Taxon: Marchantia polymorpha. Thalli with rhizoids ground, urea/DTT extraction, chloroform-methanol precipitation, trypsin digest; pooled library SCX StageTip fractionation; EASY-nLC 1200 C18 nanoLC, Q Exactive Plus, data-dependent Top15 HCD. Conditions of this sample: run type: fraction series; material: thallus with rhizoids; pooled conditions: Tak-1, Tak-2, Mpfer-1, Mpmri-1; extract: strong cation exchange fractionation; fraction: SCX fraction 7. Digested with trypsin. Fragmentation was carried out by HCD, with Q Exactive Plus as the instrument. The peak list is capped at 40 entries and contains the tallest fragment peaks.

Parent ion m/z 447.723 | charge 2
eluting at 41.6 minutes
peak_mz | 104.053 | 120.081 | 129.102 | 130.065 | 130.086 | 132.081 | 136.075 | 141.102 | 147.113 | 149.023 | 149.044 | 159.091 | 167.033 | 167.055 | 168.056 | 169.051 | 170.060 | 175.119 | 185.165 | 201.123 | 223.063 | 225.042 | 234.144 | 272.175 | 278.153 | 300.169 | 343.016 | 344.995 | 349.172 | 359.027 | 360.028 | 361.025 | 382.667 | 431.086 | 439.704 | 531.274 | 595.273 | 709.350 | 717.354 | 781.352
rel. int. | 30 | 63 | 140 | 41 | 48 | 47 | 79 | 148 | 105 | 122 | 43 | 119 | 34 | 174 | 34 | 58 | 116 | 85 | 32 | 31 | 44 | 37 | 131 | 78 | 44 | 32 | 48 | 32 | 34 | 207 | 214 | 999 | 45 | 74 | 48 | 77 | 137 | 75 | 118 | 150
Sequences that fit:
  IWM(+15.99)VDSK	99%
Calculated mass: 893.4317 Da; Share of listed intensity explained: 30%; Cleavages seen: 5 of 6
Peak identities: 781.35 (y(6)+); 129.10 (y(1)-H2O+); 595.27 (y(5)+); 234.14 (y(2)+); 159.09 (imm. W); 717.35 (y(6)-CH4SO+); 147.11 (y(1)+); 272.18 (a(2)+); 531.27 (y(5)-CH4SO+); 130.09 (y(1)-NH3+); 382.67 (y(6)-NH3++); 349.17 (y(3)+); 300.17 (b(2)+); 104.05 (imm. M)